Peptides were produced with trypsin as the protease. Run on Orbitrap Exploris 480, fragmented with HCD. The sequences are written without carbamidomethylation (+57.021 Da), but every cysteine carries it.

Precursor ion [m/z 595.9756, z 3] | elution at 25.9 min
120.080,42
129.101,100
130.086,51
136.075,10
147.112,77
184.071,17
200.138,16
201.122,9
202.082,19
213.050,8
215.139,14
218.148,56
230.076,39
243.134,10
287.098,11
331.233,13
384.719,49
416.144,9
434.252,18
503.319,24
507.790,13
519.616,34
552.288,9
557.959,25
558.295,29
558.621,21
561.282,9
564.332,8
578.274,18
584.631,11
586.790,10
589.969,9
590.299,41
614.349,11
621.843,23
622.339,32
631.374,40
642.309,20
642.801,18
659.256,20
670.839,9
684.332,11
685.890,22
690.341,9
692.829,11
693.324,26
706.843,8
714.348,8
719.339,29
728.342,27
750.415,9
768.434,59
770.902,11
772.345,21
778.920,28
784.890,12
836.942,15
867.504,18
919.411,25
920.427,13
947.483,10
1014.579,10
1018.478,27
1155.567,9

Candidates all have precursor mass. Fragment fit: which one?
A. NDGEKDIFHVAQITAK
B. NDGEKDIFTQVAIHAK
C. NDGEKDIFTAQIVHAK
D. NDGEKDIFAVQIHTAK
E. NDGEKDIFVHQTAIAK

The answer is E, NDGEKDIFVHQTAIAK.

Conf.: 99%
Interpreted peaks:
129.101 y1-H2O
147.112 y1
768.434 y7
218.148 y2
130.086 y1-NH3
384.719 y7²⁺
120.080 Imm-F
590.299 prec-NH3³⁺
631.374 y6
230.076 b2
519.616 y14³⁺
622.339 y11²⁺ M+1
719.339 b13-H2O²⁺
558.295 y15³⁺ M+1
778.920 y14²⁺
728.342 b13²⁺
1018.478 b9
557.959 y15³⁺
919.411 b8
503.319 y5
621.843 y11²⁺
685.890 y12²⁺
772.345 b7
659.256 b6
642.309 b11²⁺
202.082 a2
578.274 b10²⁺
867.504 y8
434.252 y8²⁺
200.138 y2-H2O
507.790 y9²⁺
331.233 y3
784.890 b14²⁺
614.349 y6-NH3
287.098 b3
692.829 b12²⁺
1014.579 y9
589.969 prec-H2O³⁺
201.122 y2-NH3
750.415 y13²⁺
416.144 b4
213.050 b2-NH3
564.332 y10²⁺